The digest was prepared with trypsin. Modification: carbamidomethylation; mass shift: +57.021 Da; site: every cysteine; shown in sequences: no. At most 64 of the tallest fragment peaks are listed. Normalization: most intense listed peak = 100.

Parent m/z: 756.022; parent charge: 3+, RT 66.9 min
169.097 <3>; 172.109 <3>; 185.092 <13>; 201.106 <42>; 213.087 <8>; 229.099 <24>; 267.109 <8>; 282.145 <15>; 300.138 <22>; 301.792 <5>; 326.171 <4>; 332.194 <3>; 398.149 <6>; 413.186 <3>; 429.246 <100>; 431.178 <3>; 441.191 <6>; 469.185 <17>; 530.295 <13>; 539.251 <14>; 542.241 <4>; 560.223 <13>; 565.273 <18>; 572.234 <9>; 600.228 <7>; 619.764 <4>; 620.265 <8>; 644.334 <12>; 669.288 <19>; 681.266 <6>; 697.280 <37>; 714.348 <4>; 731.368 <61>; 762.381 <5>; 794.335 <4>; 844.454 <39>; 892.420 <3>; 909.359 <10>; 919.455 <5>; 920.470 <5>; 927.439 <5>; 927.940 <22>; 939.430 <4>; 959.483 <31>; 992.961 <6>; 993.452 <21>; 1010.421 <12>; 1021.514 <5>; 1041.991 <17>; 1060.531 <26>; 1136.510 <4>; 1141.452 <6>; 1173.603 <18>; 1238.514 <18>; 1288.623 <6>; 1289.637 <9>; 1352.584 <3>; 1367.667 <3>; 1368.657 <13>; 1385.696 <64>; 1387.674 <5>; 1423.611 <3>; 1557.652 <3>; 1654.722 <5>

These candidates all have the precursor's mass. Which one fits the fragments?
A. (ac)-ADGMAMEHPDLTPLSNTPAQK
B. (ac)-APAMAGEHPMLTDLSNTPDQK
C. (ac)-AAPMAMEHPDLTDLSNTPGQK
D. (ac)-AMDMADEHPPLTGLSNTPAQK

C = (ac)-AAPMAMEHPDLTDLSNTPGQK.

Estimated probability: 0.99
Assignments:
y3	332.194
y4	429.246
y5	530.295
y6	644.334
y7	731.368
y8	844.454
y9	959.483
y10	1060.531
y11	1173.603
y13	1385.696
y17^2	927.439
y18^2	992.961
b2	185.092
b3	282.145
b4	413.186
b8^2	441.191
y7-NH3	714.348
y13-H2O	1367.667
y13-NH3	1368.657
int AP	169.097
int PM-CO	201.106
int PD	213.087
int PM	229.099
int EH	267.109
int APM	300.138
int PDL	326.171
int MEH	398.149
int PMAM	431.178
int AMEH	469.185
int PMAME	560.223
int PMAMEH	697.280